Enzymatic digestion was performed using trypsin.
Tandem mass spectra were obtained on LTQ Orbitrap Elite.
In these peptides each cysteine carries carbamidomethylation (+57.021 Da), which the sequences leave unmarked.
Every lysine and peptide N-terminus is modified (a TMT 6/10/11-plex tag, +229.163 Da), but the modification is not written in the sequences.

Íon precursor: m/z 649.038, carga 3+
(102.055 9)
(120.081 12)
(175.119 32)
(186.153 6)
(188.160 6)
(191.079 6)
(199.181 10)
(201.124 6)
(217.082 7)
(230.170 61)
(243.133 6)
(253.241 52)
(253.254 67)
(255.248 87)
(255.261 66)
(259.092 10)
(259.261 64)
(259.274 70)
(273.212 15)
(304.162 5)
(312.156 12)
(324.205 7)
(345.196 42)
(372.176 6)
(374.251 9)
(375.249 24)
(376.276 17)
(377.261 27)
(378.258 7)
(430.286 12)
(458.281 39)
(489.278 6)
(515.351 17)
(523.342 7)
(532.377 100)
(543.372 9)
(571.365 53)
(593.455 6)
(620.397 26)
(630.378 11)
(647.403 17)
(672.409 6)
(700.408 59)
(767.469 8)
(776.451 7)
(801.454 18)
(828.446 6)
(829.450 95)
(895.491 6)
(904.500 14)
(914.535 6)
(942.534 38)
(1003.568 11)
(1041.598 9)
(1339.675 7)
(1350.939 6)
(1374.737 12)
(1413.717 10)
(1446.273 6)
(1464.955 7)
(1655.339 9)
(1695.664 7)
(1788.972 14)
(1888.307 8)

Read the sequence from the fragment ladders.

Precursor record: m/z 649.038 | charge 3+ | neutral mass 1944.092 Da.

Start at 19.018 (water plus a proton) and follow the y series from the C-terminus:
y1 175.119: +156.101 = R
y2 532.377: +357.258 = K(+229.16)
y3 647.403: +115.026 = a gap consistent with D
y4 776.451: +129.048 = E
y5 904.500: +128.049 = Q
y6 1003.568: +99.068 = V
y? 1374.737: +371.169 = a stretch that the mass alone does not identify
Subtracting the last y ion from MH+: 570.36 = a stretch that the mass alone does not identify

b series from the N-terminal end, starting value H+ (1.007):
b1 345.196: +344.189 = D with the terminal +229.16
b2 458.281: +113.085 = L/I
b3 571.365: +113.084 = L/I
b4 700.408: +129.043 = E
b5 829.450: +129.042 = E
b6 942.534: +113.084 = L/I
b7 1041.598: +99.064 = V

These steps get as far as DLLEELVQE[115.026]KR, leaving the gaps open. L = Leu or Ile.

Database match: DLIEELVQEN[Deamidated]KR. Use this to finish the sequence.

115.026 Da is N[Deamidated], whose residues add up to 115.027.
Calculated mass 1944.093 Da; observed 1944.092 Da.

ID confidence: 0.99
Explained peaks: 102.06 = E immonium; 175.12 = y(1); 230.17 = whole tag; 243.13 = internal IE; 259.09 = internal EE; 324.21 = y(3)²⁺; 345.20 = b(1); 372.18 = internal IEE; 430.29 = a(2); 458.28 = b(2); 515.35 = y(2)-NH3; 532.38 = y(2); 543.37 = a(3); 571.37 = b(3); 630.38 = y(3)-NH3; 647.40 = y(3); 672.41 = a(4); 700.41 = b(4); 776.45 = y(4); 801.45 = a(5); 829.45 = b(5); 904.50 = y(5); 914.54 = a(6); 942.53 = b(6); 1003.57 = y(6); 1041.60 = b(7); 1374.74 = y(9)